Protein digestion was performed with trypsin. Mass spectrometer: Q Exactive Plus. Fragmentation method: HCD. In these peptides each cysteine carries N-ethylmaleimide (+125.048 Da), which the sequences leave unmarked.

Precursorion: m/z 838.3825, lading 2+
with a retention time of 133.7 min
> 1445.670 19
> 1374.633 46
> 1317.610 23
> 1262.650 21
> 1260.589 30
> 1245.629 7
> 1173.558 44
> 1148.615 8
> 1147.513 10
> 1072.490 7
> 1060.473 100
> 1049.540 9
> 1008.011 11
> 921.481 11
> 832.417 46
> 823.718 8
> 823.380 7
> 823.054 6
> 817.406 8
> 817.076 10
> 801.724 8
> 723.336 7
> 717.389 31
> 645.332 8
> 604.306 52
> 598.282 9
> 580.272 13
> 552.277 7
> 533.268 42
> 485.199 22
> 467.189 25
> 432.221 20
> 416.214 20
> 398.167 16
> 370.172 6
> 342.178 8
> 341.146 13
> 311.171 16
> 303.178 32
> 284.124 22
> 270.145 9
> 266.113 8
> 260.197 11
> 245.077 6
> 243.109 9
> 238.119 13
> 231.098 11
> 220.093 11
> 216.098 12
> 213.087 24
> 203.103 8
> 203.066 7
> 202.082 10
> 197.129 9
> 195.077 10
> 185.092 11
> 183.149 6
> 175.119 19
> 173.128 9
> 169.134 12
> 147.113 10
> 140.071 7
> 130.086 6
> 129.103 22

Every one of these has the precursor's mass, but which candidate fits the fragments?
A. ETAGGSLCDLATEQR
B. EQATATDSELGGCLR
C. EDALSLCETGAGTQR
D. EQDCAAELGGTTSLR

A.

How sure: 99%
Peak annotations:
175.119 y1
303.178 y2
432.221 y3
533.268 y4
604.306 y5
717.389 y6
832.417 y7
1060.473 y8
1173.558 y9
1260.589 y10
1317.610 y11
1374.633 y12
1445.670 y13
723.336 y13++
231.098 b2
213.087 b2-H2O
284.124 b3-H2O
341.146 b4-H2O
398.167 b5-H2O
485.199 b6-H2O
598.282 b7-H2O
203.103 a2
202.082 int(GGS)